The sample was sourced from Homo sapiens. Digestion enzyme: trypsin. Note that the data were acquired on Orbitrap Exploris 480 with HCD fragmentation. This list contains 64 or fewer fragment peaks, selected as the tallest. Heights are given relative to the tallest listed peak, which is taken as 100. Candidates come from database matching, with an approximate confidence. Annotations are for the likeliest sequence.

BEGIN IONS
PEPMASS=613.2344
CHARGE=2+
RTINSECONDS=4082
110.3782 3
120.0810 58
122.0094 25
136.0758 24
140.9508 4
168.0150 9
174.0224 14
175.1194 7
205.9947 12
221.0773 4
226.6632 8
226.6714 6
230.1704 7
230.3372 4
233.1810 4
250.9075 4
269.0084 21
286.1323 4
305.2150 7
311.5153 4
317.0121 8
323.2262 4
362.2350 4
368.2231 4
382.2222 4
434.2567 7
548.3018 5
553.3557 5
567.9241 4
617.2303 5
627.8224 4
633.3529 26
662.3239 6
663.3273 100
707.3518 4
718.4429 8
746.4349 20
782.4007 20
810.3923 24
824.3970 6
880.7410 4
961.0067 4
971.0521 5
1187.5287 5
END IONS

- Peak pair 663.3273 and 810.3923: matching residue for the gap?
  Gap 147.0650: phenylalanine (F), residue mass 147.0684.

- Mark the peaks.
  663.33 [b4]; 120.08 [Imm-F]; 810.39 [b5]; 782.40 [a5]; 168.02 [y1]; 317.01 [y2]; 434.26 [b1]; 305.22 [cleaved tag]; 548.30 [b3]

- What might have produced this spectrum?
  (+304.21)-EGGDFVC(+45.99)C(+45.99) (near certain)